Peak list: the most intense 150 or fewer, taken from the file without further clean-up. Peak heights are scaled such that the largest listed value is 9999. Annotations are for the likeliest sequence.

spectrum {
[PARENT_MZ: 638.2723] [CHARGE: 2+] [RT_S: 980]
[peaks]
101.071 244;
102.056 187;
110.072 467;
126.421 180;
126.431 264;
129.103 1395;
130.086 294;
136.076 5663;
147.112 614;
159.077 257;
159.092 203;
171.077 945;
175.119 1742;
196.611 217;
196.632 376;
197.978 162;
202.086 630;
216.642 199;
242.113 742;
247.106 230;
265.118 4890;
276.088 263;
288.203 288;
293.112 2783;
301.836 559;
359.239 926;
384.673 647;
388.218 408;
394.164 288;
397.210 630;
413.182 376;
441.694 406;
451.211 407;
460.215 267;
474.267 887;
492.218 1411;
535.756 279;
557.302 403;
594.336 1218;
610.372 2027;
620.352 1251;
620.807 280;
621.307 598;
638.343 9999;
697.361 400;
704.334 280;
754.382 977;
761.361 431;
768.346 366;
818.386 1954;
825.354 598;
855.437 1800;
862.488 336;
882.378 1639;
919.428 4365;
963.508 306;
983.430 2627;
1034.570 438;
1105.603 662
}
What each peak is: 175.119 is y_1 +R | 288.203 is y_2 +L | 359.239 is y_3 +A | 474.267 is y_4 +D | 621.307 is y_5 +M(+15.99) | 768.346 is y_6 +M(+15.99) | 384.673 is y_6++ | 825.354 is y_7 +G | 413.182 is y_7++ | 882.378 is y_8 +G | 441.694 is y_8++ | 983.430 is y_9 +T | 492.218 is y_9++ | 293.112 is b_2 +YE | 394.164 is b_3 +T | 557.302 is y_5-CH4SO | 704.334 is y_6-CH4SO | 761.361 is y_7-CH4SO | 818.386 is y_8-CH4SO | 919.428 is y_9-CH4SO | 460.215 is y_9-CH4SO++ | 265.118 is a_2 | 159.077 is TG internal | 102.056 is imm. E | 136.076 is imm. Y
Rank 1: YETGGM(+15.99)M(+15.99)DALR
Confidence: 99%
Monoisotopic mass: 1274.5271 Da | Precursor error: +2.3 ppm | Share of listed intensity explained: 54% | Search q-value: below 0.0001 | Source protein: Presequence protease, mitochondrial (SMACR_03974, A0A8S9A2H5) | Observed mass: 1274.530 Da

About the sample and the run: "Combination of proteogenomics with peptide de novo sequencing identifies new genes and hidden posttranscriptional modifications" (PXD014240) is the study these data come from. The sample originates from Sordaria macrospora. Digest: trypsin.